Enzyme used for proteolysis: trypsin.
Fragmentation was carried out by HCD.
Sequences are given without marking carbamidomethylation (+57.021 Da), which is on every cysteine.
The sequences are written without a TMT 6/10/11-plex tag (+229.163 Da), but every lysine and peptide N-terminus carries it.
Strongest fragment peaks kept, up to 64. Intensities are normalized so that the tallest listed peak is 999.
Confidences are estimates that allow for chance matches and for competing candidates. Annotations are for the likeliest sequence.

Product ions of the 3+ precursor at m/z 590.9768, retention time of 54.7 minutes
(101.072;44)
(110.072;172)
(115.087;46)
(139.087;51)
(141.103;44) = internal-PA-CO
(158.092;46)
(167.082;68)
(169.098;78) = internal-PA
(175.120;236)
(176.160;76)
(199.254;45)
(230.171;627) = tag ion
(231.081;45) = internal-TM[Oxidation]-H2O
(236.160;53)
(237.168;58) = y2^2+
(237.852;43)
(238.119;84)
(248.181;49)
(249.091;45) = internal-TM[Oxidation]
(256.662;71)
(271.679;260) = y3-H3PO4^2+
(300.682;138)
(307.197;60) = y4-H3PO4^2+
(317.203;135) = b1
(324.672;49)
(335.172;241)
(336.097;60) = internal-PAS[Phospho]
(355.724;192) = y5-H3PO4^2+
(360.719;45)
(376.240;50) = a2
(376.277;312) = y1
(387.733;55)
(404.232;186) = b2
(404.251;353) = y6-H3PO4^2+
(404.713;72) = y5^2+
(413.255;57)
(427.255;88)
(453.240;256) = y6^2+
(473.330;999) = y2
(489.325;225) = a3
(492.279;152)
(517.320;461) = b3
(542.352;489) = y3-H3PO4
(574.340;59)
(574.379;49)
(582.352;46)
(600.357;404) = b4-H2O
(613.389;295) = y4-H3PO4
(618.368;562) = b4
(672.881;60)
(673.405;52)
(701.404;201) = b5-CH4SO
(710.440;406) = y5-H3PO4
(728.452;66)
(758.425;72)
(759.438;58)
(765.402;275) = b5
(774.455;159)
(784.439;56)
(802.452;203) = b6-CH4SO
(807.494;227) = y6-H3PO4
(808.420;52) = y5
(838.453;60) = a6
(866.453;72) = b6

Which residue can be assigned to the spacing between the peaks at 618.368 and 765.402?
A gap of 147.034 fits methionine (M) with oxidation, residue mass 147.035.

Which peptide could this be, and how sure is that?
- SSITM[Oxidation]TPPAS[Phospho]PK (prob. 99%)

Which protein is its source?
480-kDa ankyrinG (Ank3, W6PPR4), residues 1636 to 1647.

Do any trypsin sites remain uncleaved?
It has none.